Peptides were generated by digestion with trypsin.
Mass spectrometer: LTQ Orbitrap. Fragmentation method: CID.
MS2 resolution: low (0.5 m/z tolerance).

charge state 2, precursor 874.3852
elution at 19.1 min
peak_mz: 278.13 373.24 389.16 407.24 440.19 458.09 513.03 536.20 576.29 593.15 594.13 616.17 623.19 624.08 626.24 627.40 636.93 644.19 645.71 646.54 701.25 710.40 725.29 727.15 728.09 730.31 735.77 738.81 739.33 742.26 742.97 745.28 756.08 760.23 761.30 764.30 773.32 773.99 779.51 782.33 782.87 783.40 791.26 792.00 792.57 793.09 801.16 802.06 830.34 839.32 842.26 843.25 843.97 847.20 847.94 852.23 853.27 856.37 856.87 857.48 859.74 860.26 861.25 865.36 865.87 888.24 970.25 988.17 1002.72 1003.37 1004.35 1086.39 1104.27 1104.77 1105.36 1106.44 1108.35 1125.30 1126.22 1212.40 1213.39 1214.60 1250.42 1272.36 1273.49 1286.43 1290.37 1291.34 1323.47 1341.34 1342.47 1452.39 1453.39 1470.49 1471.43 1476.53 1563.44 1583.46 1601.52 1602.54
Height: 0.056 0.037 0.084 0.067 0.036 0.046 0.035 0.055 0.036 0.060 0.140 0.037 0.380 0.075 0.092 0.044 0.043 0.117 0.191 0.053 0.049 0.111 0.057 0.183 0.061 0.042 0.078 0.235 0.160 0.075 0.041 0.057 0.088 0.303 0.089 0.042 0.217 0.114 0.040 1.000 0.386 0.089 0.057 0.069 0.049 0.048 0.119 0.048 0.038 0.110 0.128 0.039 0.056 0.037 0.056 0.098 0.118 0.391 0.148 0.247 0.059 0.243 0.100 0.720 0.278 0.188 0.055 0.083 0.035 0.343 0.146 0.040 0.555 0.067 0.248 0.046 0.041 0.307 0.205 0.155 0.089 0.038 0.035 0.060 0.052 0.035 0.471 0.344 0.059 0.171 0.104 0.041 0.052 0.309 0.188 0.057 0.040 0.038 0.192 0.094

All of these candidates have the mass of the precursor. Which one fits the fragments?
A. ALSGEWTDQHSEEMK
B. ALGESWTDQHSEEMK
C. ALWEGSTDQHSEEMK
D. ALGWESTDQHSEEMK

Candidate A, ALSGEWTDQHSEEMK. Matched b and y ions: 28 for A, 25 for B, 22 for C and 22 for D.

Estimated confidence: 99%
Fragment assignments:
y2 278.13
y4 536.20
y5 623.19
y6 760.23
y7 888.24
y8 1003.37
y9 1104.27
y10 1290.37
y10 2+ 645.71
y11 2+ 710.40
y12 1476.53
y12 2+ 738.81
y13 1563.44
y13 2+ 782.33
b5 458.09
b6 644.19
b7 745.28
b8 860.26
b9 988.17
b10 1125.30
b11 1212.40
b12 1341.34
b13 1470.49
b14 1601.52
b14 2+ 801.16
y3-H2O 389.16
y6-H2O 742.26
y9-H2O 1086.39
y10-H2O 1272.36
y13-H2O 2+ 773.32
b5-H2O 440.19
b6-H2O 626.24
b8-H2O 842.26
b9-H2O 970.25
b10-NH3 1108.35
b12-H2O 1323.47
b13-H2O 1452.39
b13-NH3 1453.39
b14-H2O 1583.46
a6 616.17
p-H2O 2+ 865.36
y5 isotope 624.08
b6-H2O isotope 627.40
y6 isotope 761.30
b8-H2O isotope 843.25
b8 isotope 861.25
y8 isotope 1004.35
b10 isotope 1126.22
b11 isotope 1213.39
y10 isotope 1291.34
b12 isotope 1342.47
b13 isotope 1471.43
b14 isotope 1602.54